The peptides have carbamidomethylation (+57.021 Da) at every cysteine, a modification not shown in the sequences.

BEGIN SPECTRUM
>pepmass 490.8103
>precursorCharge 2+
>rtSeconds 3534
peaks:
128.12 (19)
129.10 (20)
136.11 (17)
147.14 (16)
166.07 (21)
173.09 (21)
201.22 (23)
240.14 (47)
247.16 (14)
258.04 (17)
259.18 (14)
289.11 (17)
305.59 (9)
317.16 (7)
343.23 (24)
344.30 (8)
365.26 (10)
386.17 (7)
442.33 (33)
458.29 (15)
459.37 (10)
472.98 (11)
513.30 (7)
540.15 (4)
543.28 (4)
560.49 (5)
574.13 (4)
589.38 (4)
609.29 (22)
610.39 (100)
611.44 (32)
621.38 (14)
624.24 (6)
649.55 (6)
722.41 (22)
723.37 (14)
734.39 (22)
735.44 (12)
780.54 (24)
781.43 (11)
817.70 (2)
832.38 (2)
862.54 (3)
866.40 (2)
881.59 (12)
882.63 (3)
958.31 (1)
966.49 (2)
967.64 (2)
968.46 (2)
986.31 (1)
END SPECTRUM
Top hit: VTGIPAPVVK, probability 0.99
Modified residues: none; Molecular formula: C46H81N11O12; Share of listed intensity explained: 54%; Bond coverage: 7 of 9; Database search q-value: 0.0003; Precursor neutral mass: 979.606 Da; Residues the ladder does not order: P7-V9
Interpreted peaks:
129.10: y1-18
147.14: y1
173.09: a2
201.22: b2
240.14: b3-18
258.04: b3
343.23: a4
442.33: y4
513.30: y5
610.39: y6
611.44: y6 isotope
780.54: y8
781.43: y8 isotope
881.59: y9
882.63: y9 isotope

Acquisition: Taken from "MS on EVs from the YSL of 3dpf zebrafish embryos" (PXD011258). Origin (species): Danio rerio. Conditions of this sample: material: extracellular vesicles. Peptides were produced with trypsin as the protease. Fragmentation by HCD; spectra measured on LTQ Orbitrap. Fragment m/z values are accurate only to about 0.5.